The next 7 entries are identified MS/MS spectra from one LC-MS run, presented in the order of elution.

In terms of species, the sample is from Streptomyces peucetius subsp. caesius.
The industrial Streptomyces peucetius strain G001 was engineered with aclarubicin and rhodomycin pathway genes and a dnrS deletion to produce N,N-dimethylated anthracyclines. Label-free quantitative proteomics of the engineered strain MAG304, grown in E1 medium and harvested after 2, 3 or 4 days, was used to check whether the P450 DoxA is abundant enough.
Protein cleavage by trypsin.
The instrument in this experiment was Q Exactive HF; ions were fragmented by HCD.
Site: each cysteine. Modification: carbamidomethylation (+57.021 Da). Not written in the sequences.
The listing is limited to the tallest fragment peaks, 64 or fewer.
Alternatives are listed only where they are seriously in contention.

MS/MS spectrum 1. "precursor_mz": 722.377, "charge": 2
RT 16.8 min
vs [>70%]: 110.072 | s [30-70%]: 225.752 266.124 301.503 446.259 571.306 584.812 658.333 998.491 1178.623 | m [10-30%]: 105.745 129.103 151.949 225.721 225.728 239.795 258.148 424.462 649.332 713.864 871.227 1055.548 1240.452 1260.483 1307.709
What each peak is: y4 446.26; y6 +PD 658.33; y10 1178.62; b2 +HQ 266.12; b8 998.49; b10^2+ +GL 584.81; b11^2+ +E 649.33; y1-H2O 129.10; y2-H2O 258.15; prec-NH3^2+ 713.86; immonium H 110.07
Candidate peptides:
- HQLNRHPDGLEK - probable

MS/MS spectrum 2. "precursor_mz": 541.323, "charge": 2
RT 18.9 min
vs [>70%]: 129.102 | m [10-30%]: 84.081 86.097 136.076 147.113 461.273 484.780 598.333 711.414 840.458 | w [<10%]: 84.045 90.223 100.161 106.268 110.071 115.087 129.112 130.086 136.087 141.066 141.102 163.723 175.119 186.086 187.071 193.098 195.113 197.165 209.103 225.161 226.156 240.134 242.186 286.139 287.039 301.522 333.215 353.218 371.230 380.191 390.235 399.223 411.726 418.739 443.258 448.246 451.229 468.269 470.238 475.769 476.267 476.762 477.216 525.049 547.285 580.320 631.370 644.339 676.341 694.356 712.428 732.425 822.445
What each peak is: y1 +K 147.11; y3 +SV 333.22; y4 +G 390.24; y5 +A 461.27; y6 +H 598.33; y7 +I 711.41; y8 +E 840.46; y9^2+ +K 484.78; b2 +LK 242.19; b3 +E 371.23; b8^2+ 418.74; b9^2+ +V 468.27; y1-H2O 129.10; y1-NH3 130.09; y5-H2O 443.26; y6-H2O 580.32; y8-H2O 822.45; y8-H2O^2+ 411.73; y9-H2O^2+ 475.77; y9-NH3^2+ 476.27; b2-NH3 225.16; b3-H2O 353.22; internal HA 209.10; internal EIH 380.19; internal EIHA 451.23; immonium E-H2O 84.05; immonium K-NH3 84.08; immonium L/I 86.10; immonium H 110.07
Candidate peptides:
- LKEIHAGSVK - confident

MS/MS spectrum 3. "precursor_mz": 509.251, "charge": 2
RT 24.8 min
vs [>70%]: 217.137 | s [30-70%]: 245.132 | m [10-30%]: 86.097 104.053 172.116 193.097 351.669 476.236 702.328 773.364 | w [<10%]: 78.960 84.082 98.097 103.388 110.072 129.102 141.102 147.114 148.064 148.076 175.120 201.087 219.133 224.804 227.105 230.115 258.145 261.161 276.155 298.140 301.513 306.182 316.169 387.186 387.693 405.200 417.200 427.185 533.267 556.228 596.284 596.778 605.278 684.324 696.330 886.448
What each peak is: y1 +K 147.11; y2 +E 276.16; y3 +E 405.20; y4 +A 476.24; y5 +E 605.28; y6 +P 702.33; y6^2+ 351.67; y7 +A 773.36; y7^2+ 387.19; y8 +L 886.45; b2 +ML 245.13; b3 +A 316.17; y1-H2O 129.10; y2-H2O 258.15; y6-H2O 684.32; a2 217.14; internal EA 201.09; internal PE 227.11; internal APE 298.14; internal PEAE 427.19; internal PEAEE 556.23; immonium K-NH3 84.08; immonium L/I 86.10; immonium M 104.05
Candidate peptides:
- MLAPEAEEK - confident

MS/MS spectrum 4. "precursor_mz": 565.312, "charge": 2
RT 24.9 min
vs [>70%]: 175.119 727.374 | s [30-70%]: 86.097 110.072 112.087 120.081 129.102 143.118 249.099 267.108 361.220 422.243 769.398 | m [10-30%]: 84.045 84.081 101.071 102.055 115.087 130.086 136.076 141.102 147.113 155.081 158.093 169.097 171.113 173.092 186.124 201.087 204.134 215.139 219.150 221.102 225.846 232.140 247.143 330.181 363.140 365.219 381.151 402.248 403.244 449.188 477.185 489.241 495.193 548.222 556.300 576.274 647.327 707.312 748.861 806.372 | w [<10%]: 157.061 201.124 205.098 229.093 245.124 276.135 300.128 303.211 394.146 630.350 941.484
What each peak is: y1 +R 175.12; y3 +VS 361.22; y7 727.37; b2 +FV 247.14; b3 +R 403.24; b7 769.40; y1-NH3 158.09; y2-NH3 245.12; a2 219.15; prec-H2O^2+ 556.30; immonium R-NH3 112.09; immonium F 120.08
Candidate peptides:
- FVRPGPDVSR - probable

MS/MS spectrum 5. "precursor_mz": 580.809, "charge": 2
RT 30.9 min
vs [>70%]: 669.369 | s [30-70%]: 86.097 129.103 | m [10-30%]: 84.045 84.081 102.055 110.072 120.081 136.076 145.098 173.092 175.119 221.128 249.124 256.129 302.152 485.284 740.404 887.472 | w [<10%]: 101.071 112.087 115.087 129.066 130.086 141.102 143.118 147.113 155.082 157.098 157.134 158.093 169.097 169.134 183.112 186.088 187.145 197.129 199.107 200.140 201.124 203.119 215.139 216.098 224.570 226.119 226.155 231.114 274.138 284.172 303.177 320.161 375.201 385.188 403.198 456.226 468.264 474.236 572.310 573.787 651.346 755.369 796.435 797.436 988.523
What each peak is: y1 +R 175.12; y5 485.28; y6 +S 572.31; y7 +P 669.37; y8 +A 740.40; y9 +F 887.47; y10 +T 988.52; b2 +TA 173.09; b3 +T 274.14; y1-NH3 158.09; b2-H2O 155.08; b3-H2O 256.13; b4-H2O 403.20; b5-H2O 474.24; b8-H2O 755.37; a2 145.10; internal GV-CO 129.10; internal AP-CO 141.10; internal GV 157.10; internal AP 169.10; internal TF-CO 221.13; internal TF-H2O 231.11; internal TF 249.12; internal ATF-H2O 302.15; internal ATF 320.16; immonium R-NH3 112.09; immonium F 120.08
Candidate peptides:
- TATFAPSPGVGR - confident

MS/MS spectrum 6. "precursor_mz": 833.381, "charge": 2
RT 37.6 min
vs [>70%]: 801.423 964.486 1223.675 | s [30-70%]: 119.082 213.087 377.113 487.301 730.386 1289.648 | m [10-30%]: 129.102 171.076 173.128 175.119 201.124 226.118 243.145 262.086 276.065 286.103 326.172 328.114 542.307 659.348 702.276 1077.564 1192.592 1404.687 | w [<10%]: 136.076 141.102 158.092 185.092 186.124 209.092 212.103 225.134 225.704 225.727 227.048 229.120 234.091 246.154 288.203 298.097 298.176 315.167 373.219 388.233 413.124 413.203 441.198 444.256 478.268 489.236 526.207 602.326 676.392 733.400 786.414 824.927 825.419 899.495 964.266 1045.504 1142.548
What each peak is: y1 +R 175.12; y2 +A 246.15; y4 +AA 388.23; y5 +V 487.30; y6 +D 602.33; y7 +G 659.35; y8 +A 730.39; y9 +A 801.42; y10 +Y 964.49; y11 +I 1077.56; y12 +D 1192.59; y13 +P 1289.65; y14 +D 1404.69; b2 +TC 262.09; b3 +D 377.11; b6 +PDI 702.28; y1-NH3 158.09; a2 234.09; internal DP-CO 185.09; internal DP 213.09; internal DI 229.12; internal CD 276.07; internal PDI 326.17; internal DPD 328.11; internal DPDI 441.20; internal PDIY 489.24; immonium Y 136.08
Candidate peptides:
- TCDPDIYAAGDVAAAR - confident
Looks chimeric with: TVNKPNLLENVAPTR/2 at m/z 833.47, with b2 201.12; b3 315.17; y3 373.22; y4 444.26; y7 786.41; y8 899.50; y11 1223.68

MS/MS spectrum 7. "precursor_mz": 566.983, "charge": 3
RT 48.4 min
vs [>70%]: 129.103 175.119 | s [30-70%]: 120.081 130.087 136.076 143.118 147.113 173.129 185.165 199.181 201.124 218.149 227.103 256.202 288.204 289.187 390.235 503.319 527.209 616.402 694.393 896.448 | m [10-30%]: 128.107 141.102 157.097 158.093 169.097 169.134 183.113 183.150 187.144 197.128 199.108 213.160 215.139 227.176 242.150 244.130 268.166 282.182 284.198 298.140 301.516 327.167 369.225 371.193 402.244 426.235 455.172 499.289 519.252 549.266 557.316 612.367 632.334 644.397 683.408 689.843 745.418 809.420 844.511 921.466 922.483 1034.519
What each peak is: y1 +K 147.11; y2 +A 218.15; y3 +A 289.19; y4 +T 390.24; y5 +I 503.32; y6 +L 616.40; y8 +DL 844.51; b2 +VT 201.12; y1-H2O 129.10; y1-NH3 130.09; b2-H2O 183.11; b3-H2O 282.18; b5-H2O 426.24; a2 173.13; internal VGS 244.13; internal PEA 298.14; internal PEAND 527.21
Candidate peptides:
- VTVGSPEANDLLITAAK - confident